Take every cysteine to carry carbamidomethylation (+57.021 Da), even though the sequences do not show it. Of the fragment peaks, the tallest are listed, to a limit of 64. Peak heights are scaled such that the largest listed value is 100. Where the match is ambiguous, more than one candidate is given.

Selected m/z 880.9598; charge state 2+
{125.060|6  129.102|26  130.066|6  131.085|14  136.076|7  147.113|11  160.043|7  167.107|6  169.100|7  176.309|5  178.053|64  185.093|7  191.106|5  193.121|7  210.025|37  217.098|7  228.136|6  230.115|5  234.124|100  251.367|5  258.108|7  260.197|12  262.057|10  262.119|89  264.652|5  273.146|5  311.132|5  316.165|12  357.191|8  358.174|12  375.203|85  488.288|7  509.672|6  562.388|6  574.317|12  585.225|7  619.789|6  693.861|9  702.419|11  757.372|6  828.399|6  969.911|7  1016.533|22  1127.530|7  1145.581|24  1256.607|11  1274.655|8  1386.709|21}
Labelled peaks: 129.102: y1-H2O | 147.113: y1 | 230.115: internal QE-CO | 234.124: a2 | 258.108: internal QE | 260.197: y2 | 262.119: b2 | 357.191: b3-H2O | 358.174: b3-NH3 | 375.203: b3 | 488.288: b4 | 574.317: y5 | 693.861: y12++ | 702.419: y6 | 1016.533: y9 | 1145.581: y10 | 1256.607: y11-NH3 | 1386.709: y12
ID: NFILQEAQDKANEIK
Conf.: 99%
Could also be: nothing close
PTMs: none
Molecular formula: C77H125N21O26
Calculated monoisotopic mass: 1759.9105 Da
Share of listed intensity explained: 62%
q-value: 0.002
From protein: V-type proton ATPase subunit E (vatE, O00780)
Organism: Dictyostelium discoideum
Precursor neutral mass: 1759.905 Da

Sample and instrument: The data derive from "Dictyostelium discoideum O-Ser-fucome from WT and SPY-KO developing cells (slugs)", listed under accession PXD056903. Material from Dictyostelium discoideum was analysed. O-fucosylated proteins of Dictyostelium discoideum slugs were captured by immunoprecipitation with anti-O-Ser-fucose antibodies. Wild-type AX3 was compared with a spy knockout lacking the O-fucosyltransferase, using three biological replicates with three technical replicates each. Proteins were cut into peptides with trypsin. The instrument in this experiment was Q Exactive Plus; ions were fragmented by HCD.